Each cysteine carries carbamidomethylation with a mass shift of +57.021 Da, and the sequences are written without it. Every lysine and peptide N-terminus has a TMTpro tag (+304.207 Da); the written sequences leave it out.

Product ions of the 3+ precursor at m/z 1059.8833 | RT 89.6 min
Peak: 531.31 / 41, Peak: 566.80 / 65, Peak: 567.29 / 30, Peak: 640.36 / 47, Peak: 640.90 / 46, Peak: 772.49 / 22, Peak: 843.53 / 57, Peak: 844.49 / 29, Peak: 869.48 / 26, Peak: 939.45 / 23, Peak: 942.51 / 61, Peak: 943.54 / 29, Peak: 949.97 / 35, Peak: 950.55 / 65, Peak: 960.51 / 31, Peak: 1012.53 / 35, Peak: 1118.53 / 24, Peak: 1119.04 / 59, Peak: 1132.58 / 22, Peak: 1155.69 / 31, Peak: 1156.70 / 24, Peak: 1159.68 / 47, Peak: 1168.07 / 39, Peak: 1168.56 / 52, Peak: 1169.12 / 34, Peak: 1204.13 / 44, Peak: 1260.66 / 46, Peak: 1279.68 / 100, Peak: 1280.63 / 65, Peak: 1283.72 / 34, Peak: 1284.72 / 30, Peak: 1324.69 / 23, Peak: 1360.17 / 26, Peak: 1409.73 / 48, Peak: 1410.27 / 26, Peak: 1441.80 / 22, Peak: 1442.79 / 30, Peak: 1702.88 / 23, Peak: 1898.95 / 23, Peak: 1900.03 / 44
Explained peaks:
- b10, 1279.68
- b10 isotope, 1280.63
- b9++, 566.80
- y9, 942.51
- b20++, 1119.04
- y8, 843.53
- b21++, 1168.56
- b26++, 1409.73
- b10++, 640.36
- y5, 531.31
- y19++, 949.97
- y13, 1283.72
- y11, 1155.69
- y13 isotope, 1284.72
- y9 isotope, 943.54
- y8 isotope, 844.49
- b25++, 1360.17
- y11 isotope, 1156.70
- y19, 1898.95
- y17, 1702.88
- b9, 1132.58
- y15, 1441.80
- y7, 772.49
Putative IDs:
1. GHFGASAEAFPVFNGTGANVVALQAVADR | 0.90
Formula: C136[13C]7H218N38[15N]2O42
Matched intensity: 61%
Bond coverage: 12 of 28
Source protein: Low-specificity L-threonine aldolase (KY5_0903c, A0A291Q2E9)
Residues: 69-97
Neutral mass: 3176.628 Da
Order taken from the database: G1-A9, P11-V12, F13-N14, G15-T16, G17-A18, N19-V20, L23-Q24, A27-R29

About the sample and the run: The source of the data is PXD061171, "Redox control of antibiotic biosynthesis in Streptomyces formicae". The sample derives from Streptomyces formicae. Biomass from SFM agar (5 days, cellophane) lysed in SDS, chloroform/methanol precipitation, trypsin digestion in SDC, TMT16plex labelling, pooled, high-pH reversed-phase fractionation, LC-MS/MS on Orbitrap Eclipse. Sample conditions: material: whole-cell biomass; medium: SFM agar; time: 5 days growth. Digestion: trypsin. Instrument used: Orbitrap Eclipse. Fragmentation used: CID. The fragment scans are low resolution (about ±0.5 m/z).